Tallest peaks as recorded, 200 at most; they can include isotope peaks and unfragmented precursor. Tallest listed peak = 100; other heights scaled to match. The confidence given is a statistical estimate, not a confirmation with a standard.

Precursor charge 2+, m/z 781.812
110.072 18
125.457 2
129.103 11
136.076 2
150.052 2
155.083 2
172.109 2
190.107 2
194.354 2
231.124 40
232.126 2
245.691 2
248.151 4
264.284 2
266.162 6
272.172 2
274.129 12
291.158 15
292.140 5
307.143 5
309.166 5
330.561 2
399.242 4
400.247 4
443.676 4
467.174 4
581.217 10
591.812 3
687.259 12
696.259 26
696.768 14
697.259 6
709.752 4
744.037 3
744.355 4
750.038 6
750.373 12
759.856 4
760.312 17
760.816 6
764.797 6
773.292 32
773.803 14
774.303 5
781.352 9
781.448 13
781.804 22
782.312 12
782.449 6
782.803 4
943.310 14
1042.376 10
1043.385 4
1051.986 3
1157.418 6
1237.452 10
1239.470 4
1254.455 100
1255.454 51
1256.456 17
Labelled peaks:
1254.455 y10+
1255.454 y10+ 13C
773.292 prec-NH3++
696.259 y11++
110.072 immonium H
1256.456 y10+ 13C2
291.158 b2-H2O+
943.310 y7+
687.259 y11-H2O++
129.103 y1-H2O+
1042.376 y8+
581.217 y4+
309.166 b2+
307.143 y2+
292.140 b2-NH3+
1043.385 y8+ 13C
467.174 y3+
172.109 b1+
Candidate: (+43.01)-KHPDVSC(+57.02)DNC(+57.02)C(+57.02)K
Conf.: 99%
Other contenders: none close
Modifications: carbamylation on the N-terminus, carbamidomethylation on C7, carbamidomethylation on C10 and carbamidomethylation on C11
Chemical formula: C59H95N21O23S3
Calculated monoisotopic mass: 1561.6072 Da
Bonds covered: 7 of 11
Protein: RecQ-like DNA helicase BLM (BLM, P54132)
Residues: 1057-1068
Neutral mass: 1561.609 Da
Residues whose order the peaks leave open: P3-D4, S6-D8, C11-K12

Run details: Organism(s): Homo sapiens. The digestion used trypsin. Which fragmentation method? HCD.